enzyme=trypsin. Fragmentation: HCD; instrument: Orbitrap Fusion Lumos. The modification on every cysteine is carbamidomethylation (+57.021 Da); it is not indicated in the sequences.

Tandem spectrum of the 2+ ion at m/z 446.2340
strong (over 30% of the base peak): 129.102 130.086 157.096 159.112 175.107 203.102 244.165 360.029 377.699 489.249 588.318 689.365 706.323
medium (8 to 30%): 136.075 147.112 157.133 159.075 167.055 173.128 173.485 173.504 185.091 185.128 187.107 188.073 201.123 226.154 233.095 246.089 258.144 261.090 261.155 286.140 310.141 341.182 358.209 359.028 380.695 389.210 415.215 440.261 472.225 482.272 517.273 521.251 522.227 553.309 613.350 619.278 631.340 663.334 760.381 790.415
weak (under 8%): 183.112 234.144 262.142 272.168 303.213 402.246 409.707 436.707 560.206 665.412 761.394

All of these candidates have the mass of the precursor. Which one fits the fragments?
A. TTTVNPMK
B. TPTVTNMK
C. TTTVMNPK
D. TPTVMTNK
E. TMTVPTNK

C - TTTVMNPK.

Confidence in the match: firm, 99%
Peaks accounted for: 129.102 is y(1)-H2O, 130.086 is y(1)-NH3, 147.112 is y(1), 173.128 is internal TV-CO, 175.107 is a(2), 183.112 is internal TV-H2O, 185.091 is b(2)-H2O, 201.123 is internal TV, 203.102 is b(2), 226.154 is y(2)-H2O, 244.165 is y(2), 246.089 is internal MN, 286.140 is b(3)-H2O, 341.182 is y(3)-NH3, 358.209 is y(3), 472.225 is y(4)-NH3, 489.249 is y(4), 588.318 is y(5), 689.365 is y(6), 790.415 is y(7)